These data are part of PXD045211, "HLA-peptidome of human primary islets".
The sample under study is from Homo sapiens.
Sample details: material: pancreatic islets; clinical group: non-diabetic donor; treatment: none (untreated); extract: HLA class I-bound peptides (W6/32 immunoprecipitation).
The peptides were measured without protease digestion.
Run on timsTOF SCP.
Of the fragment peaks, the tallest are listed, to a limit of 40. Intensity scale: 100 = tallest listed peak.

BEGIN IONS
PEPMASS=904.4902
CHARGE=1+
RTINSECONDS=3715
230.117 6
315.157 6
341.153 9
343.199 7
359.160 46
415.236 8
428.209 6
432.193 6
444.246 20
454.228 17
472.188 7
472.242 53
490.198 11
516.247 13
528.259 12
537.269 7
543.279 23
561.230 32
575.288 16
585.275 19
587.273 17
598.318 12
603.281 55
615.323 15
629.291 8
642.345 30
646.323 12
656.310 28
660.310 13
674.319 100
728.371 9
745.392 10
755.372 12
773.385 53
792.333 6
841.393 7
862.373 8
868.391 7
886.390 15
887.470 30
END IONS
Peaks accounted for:
m/z 230.117: b3 +SAA
m/z 359.160: b4 +E
m/z 472.242: b5 +I
m/z 603.281: b6 +M
m/z 674.319: b7 +A
m/z 773.385: b8 +V
m/z 415.236: y4-H2O
m/z 341.153: b4-H2O
m/z 454.228: b5-H2O
m/z 585.275: b6-H2O
m/z 656.310: b7-H2O
m/z 755.372: b8-H2O
m/z 444.246: a5
m/z 575.288: a6
m/z 646.323: a7
m/z 745.392: a8
m/z 887.470: precursor-NH3
Proposed peptide: SAAEIMAVL
Estimated confidence: near certain, 99%
Calculated monoisotopic mass: 903.4736 Da
Explained intensity: 64%
Bonds covered: 6 of 8
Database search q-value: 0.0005
Protein: Transketolase (TKT, P29401)
Residues: 43-51